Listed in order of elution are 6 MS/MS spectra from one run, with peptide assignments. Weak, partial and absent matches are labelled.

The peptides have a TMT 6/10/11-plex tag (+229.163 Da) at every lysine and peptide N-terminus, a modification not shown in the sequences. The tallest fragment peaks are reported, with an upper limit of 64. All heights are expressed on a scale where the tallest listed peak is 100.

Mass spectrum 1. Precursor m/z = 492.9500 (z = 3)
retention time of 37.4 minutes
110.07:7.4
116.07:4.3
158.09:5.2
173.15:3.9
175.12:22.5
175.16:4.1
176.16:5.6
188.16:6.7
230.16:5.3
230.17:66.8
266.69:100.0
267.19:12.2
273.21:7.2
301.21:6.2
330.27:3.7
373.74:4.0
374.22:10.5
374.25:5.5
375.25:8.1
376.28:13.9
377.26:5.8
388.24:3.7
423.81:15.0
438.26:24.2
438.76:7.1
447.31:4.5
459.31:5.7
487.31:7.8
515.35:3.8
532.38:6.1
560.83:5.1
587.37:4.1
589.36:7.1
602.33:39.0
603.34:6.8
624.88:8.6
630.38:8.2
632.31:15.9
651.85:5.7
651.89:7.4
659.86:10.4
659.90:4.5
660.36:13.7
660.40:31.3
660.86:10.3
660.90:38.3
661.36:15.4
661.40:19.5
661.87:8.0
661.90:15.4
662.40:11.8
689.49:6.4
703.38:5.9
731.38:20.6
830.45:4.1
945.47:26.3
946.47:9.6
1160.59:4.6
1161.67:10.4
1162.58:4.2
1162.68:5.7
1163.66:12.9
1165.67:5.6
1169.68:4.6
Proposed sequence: GSIDEVDKR
Conf.: 90%
Assigned peaks: 158.09 y1-NH3; 175.12 y1; 266.69 y2++; 373.74 y4++; 374.22 b2; 438.26 y5++; 459.31 a3; 487.31 b3; 515.35 y2-NH3; 532.38 y2; 602.33 b4; 603.34 b4 13C; 630.38 y3-NH3; 651.89 b8++; 731.38 b5; 830.45 b6; 945.47 b7; 946.47 b7 13C

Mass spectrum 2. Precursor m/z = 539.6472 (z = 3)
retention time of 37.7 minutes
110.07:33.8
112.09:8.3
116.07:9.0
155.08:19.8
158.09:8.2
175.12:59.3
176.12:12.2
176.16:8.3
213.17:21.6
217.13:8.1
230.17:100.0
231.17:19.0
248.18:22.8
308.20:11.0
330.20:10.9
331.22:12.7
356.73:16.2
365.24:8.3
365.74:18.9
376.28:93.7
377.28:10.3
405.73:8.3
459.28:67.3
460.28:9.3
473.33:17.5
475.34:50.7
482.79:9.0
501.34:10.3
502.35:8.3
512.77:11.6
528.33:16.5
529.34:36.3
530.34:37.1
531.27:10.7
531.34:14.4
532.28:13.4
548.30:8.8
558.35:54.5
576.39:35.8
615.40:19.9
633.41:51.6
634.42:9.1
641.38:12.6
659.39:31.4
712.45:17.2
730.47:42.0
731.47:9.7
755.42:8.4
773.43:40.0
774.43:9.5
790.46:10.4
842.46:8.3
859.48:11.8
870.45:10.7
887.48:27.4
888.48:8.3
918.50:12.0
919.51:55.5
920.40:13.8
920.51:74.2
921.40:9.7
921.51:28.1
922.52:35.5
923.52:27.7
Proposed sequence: GDRGDRGLQGK
Conf.: 65%
Other possibilities: DNSPSLKEIR 15%; none of these 20%
Another sequence also explains some of the peaks.
Assigned peaks (first sequence): 217.13 y2++; 308.20 b4++; 356.73 b5-H2O++; 365.74 b5++; 376.28 y1; 377.28 y1 13C; 530.34 a3 or y8++; 558.35 b3; 615.40 b4; 730.47 b5

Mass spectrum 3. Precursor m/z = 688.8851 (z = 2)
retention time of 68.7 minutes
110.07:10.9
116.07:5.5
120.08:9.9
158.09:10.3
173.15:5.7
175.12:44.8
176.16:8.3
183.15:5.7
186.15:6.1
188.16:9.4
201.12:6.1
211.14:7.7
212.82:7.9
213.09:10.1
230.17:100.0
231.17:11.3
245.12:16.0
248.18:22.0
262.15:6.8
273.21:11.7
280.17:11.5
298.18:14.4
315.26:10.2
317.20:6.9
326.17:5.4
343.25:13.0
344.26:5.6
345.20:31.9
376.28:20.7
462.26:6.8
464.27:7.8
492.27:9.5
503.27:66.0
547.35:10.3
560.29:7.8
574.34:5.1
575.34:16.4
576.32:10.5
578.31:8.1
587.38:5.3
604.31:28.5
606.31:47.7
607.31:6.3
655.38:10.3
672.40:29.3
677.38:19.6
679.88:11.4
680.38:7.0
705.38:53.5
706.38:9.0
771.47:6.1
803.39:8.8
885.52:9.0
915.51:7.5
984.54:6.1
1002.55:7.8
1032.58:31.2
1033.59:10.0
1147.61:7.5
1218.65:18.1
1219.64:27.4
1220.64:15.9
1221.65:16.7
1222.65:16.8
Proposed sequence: TTAAVEETIGR
Conf.: 25%
Other possibilities: SVQRQSLSSR 5%; none of these 70%
Another sequence also explains some of the peaks.
Assigned peaks (first sequence): 158.09 y1-NH3; 175.12 y1; 345.20 y3; 464.27 y9-H2O++; 503.27 b3; 574.34 b4; 575.34 y5; 655.38 b5-H2O; 679.88 parent-H2O++; 803.39 y7; 1032.58 b8; 1033.59 b8 13C

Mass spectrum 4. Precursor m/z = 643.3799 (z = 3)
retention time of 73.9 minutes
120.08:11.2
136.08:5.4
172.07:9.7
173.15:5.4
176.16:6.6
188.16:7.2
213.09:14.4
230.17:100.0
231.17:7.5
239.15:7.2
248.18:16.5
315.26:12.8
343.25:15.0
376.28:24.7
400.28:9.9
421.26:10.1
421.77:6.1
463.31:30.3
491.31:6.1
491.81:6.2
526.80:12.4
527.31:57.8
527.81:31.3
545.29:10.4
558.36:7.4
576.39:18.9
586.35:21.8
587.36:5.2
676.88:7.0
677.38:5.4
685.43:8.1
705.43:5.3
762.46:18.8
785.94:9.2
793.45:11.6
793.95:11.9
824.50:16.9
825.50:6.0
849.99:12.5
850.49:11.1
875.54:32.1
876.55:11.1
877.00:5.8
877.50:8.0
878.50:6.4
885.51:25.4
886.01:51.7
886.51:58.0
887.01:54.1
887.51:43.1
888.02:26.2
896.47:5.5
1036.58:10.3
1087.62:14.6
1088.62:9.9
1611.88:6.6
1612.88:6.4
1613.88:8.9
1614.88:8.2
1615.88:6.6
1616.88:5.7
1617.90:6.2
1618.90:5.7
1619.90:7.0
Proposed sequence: no peptide assigned

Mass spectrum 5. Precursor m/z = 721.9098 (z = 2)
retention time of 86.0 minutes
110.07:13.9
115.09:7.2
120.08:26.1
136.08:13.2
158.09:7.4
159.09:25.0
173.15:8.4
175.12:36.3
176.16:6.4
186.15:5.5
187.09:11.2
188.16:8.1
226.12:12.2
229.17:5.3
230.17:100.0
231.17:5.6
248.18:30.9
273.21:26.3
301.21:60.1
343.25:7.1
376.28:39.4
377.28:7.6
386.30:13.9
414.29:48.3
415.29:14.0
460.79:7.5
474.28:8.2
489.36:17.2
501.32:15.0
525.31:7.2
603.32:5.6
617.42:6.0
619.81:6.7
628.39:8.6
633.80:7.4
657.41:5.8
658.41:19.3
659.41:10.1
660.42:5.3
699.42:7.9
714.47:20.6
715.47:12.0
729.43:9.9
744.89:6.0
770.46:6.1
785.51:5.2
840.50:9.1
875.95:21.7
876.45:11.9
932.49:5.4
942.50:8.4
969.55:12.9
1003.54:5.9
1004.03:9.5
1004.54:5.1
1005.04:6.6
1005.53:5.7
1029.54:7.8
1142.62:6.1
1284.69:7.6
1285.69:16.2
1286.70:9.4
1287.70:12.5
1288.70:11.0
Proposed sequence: ALSPLEEWLR
Conf.: 85%
Other possibilities: none of these 15%
Assigned peaks: 158.09 y1-NH3; 159.09 imm W; 175.12 y1; 273.21 a1; 301.21 b1; 386.30 a2; 414.29 b2; 415.29 b2 13C; 474.28 y3; 501.32 b3; 603.32 y4; 840.50 b6; 942.50 y7; 969.55 b7; 1029.54 y8; 1142.62 y9

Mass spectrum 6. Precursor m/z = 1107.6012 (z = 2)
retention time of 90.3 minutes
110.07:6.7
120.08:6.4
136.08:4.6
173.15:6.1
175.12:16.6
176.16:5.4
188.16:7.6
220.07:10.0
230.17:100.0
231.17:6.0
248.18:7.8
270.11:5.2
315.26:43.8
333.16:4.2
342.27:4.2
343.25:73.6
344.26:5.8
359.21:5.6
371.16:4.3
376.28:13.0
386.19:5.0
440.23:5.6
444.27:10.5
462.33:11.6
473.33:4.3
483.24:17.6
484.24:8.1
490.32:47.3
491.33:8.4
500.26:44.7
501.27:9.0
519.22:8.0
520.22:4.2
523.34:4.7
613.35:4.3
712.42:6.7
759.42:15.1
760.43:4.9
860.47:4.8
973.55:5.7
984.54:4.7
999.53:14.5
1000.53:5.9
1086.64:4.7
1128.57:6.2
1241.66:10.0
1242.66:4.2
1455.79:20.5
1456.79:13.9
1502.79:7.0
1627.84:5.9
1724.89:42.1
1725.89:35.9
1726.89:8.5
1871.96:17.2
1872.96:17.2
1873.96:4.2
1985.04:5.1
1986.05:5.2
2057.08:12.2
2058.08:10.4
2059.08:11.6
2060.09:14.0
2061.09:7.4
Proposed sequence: LQSGDRILEVNGRDVTGR
Conf.: 55%
Other possibilities: ERESPGILSQELRMALR 10%; none of these 35%
Another sequence also explains some of the peaks.
Assigned peaks (first sequence): 175.12 y1; 315.26 a1; 333.16 y3; 343.25 b1; 712.42 b5-H2O; 760.43 y7; 973.55 y9; 999.53 b7; 1000.53 b7 13C; 1241.66 b9; 1242.66 b9 13C; 1871.96 y17; 1872.96 y17 13C

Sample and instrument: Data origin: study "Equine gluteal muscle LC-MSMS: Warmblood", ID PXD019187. The sample was obtained from Equus caballus. Experimental condition: strain: Warmblood; material: gluteus medius muscle; mixed groups: myofibrillar myopathy and control horses in one TMT10 set; extract: RIPA buffer protein extract, tryptic peptides. Digest: trypsin. Mass spectrometer used: Q Exactive HF. MS2 resolution: low (0.5 m/z tolerance).